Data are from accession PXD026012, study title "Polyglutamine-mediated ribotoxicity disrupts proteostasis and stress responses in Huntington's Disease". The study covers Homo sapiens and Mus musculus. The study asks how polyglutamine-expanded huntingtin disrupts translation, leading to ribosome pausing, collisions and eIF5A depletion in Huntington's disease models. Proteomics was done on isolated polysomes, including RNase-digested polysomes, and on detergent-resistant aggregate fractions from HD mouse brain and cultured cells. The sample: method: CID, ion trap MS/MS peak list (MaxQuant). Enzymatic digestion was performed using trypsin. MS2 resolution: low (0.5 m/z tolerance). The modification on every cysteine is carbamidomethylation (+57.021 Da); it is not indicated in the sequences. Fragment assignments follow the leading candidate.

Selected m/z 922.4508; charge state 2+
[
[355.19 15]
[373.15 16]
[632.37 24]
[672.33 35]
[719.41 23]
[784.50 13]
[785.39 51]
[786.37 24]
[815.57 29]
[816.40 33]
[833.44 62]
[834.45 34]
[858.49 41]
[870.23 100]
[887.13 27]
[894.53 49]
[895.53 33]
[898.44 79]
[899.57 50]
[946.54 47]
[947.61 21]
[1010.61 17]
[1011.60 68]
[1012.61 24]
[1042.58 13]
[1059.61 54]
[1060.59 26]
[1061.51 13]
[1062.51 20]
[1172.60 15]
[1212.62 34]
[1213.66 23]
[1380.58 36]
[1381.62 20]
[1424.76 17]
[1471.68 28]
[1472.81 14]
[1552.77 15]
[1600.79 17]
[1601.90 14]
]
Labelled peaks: 373.15 (y3 +PEK); 785.39 (y6 +M[Oxidation]QH); 816.40 (b7); 1059.61 (b10 +TAA); 1471.68 (b13 +M[Oxidation]QH); 355.19 (y3-18); 1010.61 (y9-18); 786.37 (y6 iso1); 1060.59 (b10 iso1); 1472.81 (b13 iso1)
Peptide call: [Acetyl]-MSLTDLLTAAM[Oxidation]QHPEK
Certainty: 30%
Not ruled out: [Acetyl]-M[Oxidation]SLTDLLTAAMQHPEK (prob. 15%); TGSGVSTEDHAGNNNKKK (prob. 5%)
Observed mass: 1842.887 Da